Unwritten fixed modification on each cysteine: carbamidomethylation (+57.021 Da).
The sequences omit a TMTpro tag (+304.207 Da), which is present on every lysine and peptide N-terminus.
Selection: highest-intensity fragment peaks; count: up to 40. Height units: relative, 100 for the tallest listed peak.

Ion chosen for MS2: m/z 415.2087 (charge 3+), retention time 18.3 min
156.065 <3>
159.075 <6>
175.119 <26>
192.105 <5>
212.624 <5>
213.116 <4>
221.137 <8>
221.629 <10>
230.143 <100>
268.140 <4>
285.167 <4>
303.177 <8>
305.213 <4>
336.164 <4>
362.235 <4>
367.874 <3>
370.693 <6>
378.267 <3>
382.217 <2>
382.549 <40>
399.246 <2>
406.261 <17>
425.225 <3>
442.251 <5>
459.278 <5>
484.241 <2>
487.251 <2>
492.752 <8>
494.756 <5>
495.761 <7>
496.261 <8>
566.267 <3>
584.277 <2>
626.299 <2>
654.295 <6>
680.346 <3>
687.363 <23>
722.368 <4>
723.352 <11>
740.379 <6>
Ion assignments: 230.143 is y3^2+, 382.549 is p-H3PO4^3+, 175.119 is y1, 687.363 is b4-H3PO4, 406.261 is b1, 221.629 is y3-NH3^2+, 370.693 is y6-H3PO4^2+, 740.379 is y6-H3PO4, 442.251 is y3-NH3, 459.278 is y3, 192.105 is y4^3+, 305.213 is cleaved tag, 285.167 is QR internal, 378.267 is a1
Peptide call: TPS[Phospho]DQRR [probable, 85%]
PTMs: phosphorylation on S3
Elemental formula: C41[13C]7H84N15[15N]2O19P
Calculated monoisotopic mass: 1242.6043 Da
Precursor error: +0.0 ppm
Matched intensity: 68%
Cleavages seen: 4 of 6
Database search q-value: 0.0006
Source protein: Ras association domain-containing protein 2 (RASSF2, P50749)
Taxon: Homo sapiens
Stretches of unproven order: P2-S3, Q5-R6

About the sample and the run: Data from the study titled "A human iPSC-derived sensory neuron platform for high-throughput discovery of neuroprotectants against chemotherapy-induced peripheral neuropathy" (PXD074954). The specimen is from Homo sapiens. Sample details: run type: fraction series; extract: Fe-NTA phosphopeptide enrichment; fraction: 7. The digesting enzyme was trypsin. Spectra were recorded on Orbitrap Ascend using HCD fragmentation.